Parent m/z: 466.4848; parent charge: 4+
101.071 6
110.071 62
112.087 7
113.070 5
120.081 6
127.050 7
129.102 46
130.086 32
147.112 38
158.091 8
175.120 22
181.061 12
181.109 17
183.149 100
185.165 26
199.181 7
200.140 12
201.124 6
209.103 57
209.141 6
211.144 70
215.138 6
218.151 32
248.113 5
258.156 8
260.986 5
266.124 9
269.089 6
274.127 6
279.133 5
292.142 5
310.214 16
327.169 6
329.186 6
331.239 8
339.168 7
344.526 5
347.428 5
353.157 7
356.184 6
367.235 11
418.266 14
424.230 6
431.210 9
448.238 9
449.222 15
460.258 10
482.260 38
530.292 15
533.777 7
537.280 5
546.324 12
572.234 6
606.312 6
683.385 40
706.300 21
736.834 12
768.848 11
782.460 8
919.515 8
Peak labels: 147.112 y1 +K | 218.151 y2 +A | 331.239 y3 +L | 418.266 y4 +S | 546.324 y5 +Q | 683.385 y6 +H | 782.460 y7 +V | 919.515 y8 +H | 460.258 y8^2 | 533.777 y9^2 +M(+15.99) | 356.184 y9^3 | 211.144 b2 +PL | 310.214 b3 +V | 367.235 b4 +G | 482.260 b5 +D | 129.102 y1-H2O | 130.086 y1-NH3 | 200.140 y2-H2O | 201.124 y2-NH3 | 768.848 y15-NH3^2 | 183.149 a2 | 266.124 internal HQ | 353.157 internal HQS | 101.071 immonium Q | 110.071 immonium H
Peptide call: PLVGDNGSGM(+15.99)HVHQSLAK
Match confidence: 99%
Calculated mass: 1861.9105 Da; Backbone bonds with an ion: 13 of 17; Observed mass: 1861.910 Da; Order not fixed by the main ion series: P1-L2, N6-G9

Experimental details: The study's record names Vibrio anguillarum and Elsinorevirus NO16. Recorded for this sample: material: SDS-PAGE gel band (60 kDa) of purified phage preparation; extract: in-gel trypsin digestion. Digestion protease: trypsin. Acquired on Orbitrap Exploris 240 with HCD.